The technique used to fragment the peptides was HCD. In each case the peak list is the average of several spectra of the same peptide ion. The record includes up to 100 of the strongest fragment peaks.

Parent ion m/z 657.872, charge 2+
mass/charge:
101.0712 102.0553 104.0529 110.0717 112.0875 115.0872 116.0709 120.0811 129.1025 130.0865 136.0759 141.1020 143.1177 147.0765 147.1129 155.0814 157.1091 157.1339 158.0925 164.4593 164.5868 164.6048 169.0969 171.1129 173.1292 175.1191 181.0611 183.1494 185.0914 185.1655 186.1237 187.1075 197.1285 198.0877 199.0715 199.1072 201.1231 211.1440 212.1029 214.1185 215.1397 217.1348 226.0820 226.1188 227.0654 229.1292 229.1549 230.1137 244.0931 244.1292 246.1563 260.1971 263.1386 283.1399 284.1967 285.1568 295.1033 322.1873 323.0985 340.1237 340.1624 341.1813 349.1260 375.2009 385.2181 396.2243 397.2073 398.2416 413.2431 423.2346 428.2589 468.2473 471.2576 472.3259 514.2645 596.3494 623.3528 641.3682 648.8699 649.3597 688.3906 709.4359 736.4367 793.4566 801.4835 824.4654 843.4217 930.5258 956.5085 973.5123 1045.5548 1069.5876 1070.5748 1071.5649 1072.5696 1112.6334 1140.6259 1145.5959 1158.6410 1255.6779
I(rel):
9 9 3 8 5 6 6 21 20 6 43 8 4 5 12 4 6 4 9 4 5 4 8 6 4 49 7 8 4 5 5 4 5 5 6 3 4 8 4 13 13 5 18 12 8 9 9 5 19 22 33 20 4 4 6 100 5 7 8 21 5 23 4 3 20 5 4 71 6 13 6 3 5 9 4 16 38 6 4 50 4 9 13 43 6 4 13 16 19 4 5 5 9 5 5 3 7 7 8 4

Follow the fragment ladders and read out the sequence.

The precursor sits at m/z 657.872 with charge 2+, so the neutral mass is 1313.729 Da.

y series | from C-terminus | start H2O + H+ (19.018):
y1 175.1191: +156.1013 = R
y2 246.1563: +71.0372 = A
y4 472.3259: +226.1696 = a gap consistent with L/I + L/I
y ion 801.4835: +329.1576 = residues not identified by this step
y ion 930.5258: +129.0423 = E
y ion 1045.5548: +115.0290 = D
y ion 1158.6410: +113.0862 = L/I
Remaining mass between the last y ion and MH+: 156.10 = R

b ions read from the N-terminal end; the starting point is a proton (1.007):
b ion 385.2181: +384.2108 = residues not identified by this step
b ion 514.2645: +129.0464 = E
b ion 843.4217: +329.1572 = residues not identified by this step
b ion 956.5085: +113.0868 = L/I
b ion 1069.5876: +113.0791 = L/I
b ion 1140.6259: +71.0383 = A
From: last b ion; to: whole peptide (MH+ - H2O); difference: 156.10 = R

These singly charged ions give only part of the sequence: RLDE(329.1572 Da)LLAR. Leu and Ile weigh the same, so both are written L.

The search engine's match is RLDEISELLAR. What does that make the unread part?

329.1572: ISE, 329.159 by calculation
The whole peptide comes to 1313.730 Da, against 1313.729 measured.

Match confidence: very high
Peak annotations: 175.1191 -> y1 | 246.1563 -> y2 | 472.3259 -> y4 | 801.4835 -> y7 | 930.5258 -> y8 | 1045.5548 -> y9 | 1158.6410 -> y10 | 385.2181 -> b3 | 514.2645 -> b4 | 843.4217 -> b7 | 956.5085 -> b8 | 1069.5876 -> b9 | 1140.6259 -> b10 | 157.1091 -> y1-H2O | 158.0925 -> y1-NH3 | 229.1292 -> y2-NH3 | 1112.6334 -> a10 | 648.8699 -> p-H2O++ | 649.3597 -> p-NH3++ | 102.0553 -> E immonium | 112.0875 -> R-NH3 immonium